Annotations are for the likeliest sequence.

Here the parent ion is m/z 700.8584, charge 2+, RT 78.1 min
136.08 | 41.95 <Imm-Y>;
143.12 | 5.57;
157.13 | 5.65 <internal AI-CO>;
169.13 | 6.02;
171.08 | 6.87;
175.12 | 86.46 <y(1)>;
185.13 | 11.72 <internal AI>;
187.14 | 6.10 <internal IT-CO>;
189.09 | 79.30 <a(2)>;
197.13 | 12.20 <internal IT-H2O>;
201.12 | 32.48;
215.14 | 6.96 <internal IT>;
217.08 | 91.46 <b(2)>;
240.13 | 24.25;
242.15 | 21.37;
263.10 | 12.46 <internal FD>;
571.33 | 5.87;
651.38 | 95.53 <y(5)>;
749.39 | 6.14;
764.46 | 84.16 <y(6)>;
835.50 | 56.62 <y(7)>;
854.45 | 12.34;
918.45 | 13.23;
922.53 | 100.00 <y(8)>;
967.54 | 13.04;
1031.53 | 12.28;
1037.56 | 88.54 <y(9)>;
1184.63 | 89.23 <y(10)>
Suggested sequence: SEFDSAITYLVR
How sure: 99%
Modified residues: none
Theoretical neutral mass: 1399.6983 Da
Precursor error: +2.8 ppm
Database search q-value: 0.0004
Measured neutral mass: 1399.702 Da
Order taken from the database: S1-E2, T8-V11

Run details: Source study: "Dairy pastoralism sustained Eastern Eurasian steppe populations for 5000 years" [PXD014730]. The sample: organism: Homo sapiens (ancient); material: dental calculus; extract: demineralized, SP3 protein extraction. The digesting enzyme was trypsin. The peptides were measured on Q Exactive.